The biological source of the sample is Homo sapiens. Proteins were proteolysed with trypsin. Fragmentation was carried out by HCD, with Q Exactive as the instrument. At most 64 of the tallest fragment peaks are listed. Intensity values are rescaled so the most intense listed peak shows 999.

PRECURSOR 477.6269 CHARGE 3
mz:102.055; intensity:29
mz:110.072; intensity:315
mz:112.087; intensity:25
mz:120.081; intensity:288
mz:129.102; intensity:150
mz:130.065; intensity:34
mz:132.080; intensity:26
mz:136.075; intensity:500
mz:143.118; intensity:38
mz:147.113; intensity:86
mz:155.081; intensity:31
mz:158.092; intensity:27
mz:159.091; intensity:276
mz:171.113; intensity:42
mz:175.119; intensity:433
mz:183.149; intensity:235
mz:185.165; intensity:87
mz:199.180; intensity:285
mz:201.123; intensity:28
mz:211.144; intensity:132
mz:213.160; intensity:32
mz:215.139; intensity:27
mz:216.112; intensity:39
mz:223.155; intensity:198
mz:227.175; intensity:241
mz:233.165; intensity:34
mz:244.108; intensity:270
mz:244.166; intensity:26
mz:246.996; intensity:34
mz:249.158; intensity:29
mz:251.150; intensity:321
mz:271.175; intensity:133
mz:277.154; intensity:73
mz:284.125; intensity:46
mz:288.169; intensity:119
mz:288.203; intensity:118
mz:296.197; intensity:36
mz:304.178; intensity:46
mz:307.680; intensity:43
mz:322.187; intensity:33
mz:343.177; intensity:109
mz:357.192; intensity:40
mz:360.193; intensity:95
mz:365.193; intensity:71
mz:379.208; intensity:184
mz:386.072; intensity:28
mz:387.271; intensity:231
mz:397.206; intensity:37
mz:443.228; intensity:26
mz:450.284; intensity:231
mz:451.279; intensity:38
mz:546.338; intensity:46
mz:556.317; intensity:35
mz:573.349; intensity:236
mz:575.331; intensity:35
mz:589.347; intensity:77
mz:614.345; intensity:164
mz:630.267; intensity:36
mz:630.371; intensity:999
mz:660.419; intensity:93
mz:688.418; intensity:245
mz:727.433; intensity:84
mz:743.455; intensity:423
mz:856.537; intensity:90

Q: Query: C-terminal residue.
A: Arginine, written R.

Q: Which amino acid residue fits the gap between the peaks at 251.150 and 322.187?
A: Spacing 71.037 -> alanine (A), residue mass 71.037.

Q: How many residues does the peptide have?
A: 13 amino acid residues.

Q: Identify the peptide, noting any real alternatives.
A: {"HLAGVPLIGWVLR": 0.99}

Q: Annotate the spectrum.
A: 175.119 = y(1), 288.203 = y(2), 387.271 = y(3), 573.349 = y(4), 630.371 = y(5), 743.455 = y(6), 856.537 = y(7), 251.150 = b(2), 322.187 = b(3), 379.208 = b(4), 575.331 = b(6), 288.169 = b(6)^2+, 688.418 = b(7), 158.092 = y(1)-NH3, 271.175 = y(2)-NH3, 304.178 = b(3)-H2O, 223.155 = a(2), 660.419 = a(7), 143.118 = IG-CO internal, 171.113 = IG internal, 183.149 = PL-CO internal, 185.165 = VL-CO internal, 199.180 = LI-CO internal, 211.144 = PL internal, 213.160 = VL internal, 216.112 = GW-CO internal, 227.175 = LI internal, 244.108 = GW internal, 343.177 = GWV internal, 357.192 = IGW internal, 110.072 = immonium H, 112.087 = immonium R-NH3, 159.091 = immonium W

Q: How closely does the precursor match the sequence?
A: Computed m/z 477.6259, giving +2.2 ppm error.

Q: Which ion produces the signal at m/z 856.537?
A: Identity of m/z 856.537: y(7) - the last 7 residues (LIGWVLR), charge 1+.

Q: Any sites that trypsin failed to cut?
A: Count: 0.

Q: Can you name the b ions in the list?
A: b2, b3, b4, b6 and b7.